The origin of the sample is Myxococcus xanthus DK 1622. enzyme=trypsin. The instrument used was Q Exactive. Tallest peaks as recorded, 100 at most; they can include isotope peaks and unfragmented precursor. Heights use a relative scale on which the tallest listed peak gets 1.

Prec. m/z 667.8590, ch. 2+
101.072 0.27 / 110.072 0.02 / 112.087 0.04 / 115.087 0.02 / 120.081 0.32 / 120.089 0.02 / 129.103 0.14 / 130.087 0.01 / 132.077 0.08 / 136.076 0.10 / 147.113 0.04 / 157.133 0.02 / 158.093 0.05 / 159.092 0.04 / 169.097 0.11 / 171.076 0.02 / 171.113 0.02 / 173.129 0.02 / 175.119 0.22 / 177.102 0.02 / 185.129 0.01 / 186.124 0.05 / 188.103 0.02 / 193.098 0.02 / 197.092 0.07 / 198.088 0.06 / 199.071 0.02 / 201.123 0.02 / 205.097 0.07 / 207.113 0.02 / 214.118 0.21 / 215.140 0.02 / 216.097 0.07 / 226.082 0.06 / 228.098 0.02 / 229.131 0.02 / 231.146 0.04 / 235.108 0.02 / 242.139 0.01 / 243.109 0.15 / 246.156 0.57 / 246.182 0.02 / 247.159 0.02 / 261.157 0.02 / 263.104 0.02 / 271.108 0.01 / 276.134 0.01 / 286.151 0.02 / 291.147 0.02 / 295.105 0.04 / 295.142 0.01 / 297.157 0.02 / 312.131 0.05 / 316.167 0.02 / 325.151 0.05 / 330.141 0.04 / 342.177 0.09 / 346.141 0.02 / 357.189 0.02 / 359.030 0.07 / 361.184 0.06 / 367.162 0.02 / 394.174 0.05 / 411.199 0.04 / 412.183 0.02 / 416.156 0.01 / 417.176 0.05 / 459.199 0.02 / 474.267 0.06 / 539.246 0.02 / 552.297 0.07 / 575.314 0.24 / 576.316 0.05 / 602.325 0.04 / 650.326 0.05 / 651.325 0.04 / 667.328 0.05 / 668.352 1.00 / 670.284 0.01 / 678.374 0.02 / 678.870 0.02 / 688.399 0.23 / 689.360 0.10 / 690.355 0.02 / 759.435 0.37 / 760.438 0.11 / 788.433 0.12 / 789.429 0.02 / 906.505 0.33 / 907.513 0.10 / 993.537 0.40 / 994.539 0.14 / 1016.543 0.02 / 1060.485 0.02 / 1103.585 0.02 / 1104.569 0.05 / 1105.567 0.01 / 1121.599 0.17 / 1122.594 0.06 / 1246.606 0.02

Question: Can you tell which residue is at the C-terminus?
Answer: Arginine [R].

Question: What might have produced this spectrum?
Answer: {"VNQSFALTLDAR": 0.99}

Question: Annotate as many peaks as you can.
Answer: 175.119 y1; 246.156 y2; 361.184 y3; 474.267 y4; 575.314 y5; 688.399 y6; 759.435 y7; 906.505 y8; 993.537 y9; 1121.599 y10; 214.118 b2; 342.177 b3; 158.093 y1-NH3; 229.131 y2-NH3; 1103.585 y10-H2O; 1104.569 y10-NH3; 552.297 y10-H2O^2+; 197.092 b2-NH3; 325.151 b3-NH3; 411.199 b4-H2O; 412.183 b4-NH3; 186.124 a2; 157.133 internal-AL-CO; 185.129 internal-AL; 188.103 internal-QS-CO; 198.088 internal-QS-H2O; 207.113 internal-SF-CO; 215.140 internal-LT; 216.097 internal-QS; 235.108 internal-SF; 243.109 internal-NQ; 312.131 internal-NQS-H2O; 330.141 internal-NQS; 101.072 immonium Q; 112.087 immonium R-NH3; 120.081 immonium F; 247.159 y2 isotope; 576.316 y5 isotope; 760.438 y7 isotope; 907.513 y8 isotope; 994.539 y9 isotope; 1105.567 y10-NH3 isotope; 1122.594 y10 isotope